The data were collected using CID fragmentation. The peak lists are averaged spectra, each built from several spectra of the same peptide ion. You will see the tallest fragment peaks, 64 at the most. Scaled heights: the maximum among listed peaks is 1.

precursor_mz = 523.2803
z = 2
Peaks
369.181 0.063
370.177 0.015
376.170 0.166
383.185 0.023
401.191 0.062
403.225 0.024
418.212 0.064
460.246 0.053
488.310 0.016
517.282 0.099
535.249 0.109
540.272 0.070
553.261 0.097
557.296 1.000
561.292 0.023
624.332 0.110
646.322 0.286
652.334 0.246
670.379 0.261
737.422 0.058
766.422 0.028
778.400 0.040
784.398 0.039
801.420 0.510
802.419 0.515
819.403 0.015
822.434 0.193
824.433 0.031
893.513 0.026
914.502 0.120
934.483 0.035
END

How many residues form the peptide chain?
Number of residues: 9.

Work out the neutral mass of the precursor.
1044.546 Da, found by subtracting 1.00728 from the m/z and multiplying the difference by 2.

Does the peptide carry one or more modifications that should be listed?
Nope.

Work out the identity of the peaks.
b3 376.170 | int PGVE 383.185 | y3 403.225 | y4 460.246 | y5-17 540.272 | y5 557.296 | y6 670.379 | y7-17 784.398 | y7 801.420 | y7+i 802.419 | y8 914.502

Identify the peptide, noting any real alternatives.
{"MLMIPGVER": "99%"}

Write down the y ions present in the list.
y3, y4, y5, y6, y7 and y8.

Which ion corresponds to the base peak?
At m/z 557.296: y5, corresponding to the last 5 residues (PGVER), charge 1+.

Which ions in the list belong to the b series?
b3.

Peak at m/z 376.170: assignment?
m/z 376.170 is labelled b3, which refers to the first 3 residues (MLM), charge 1+.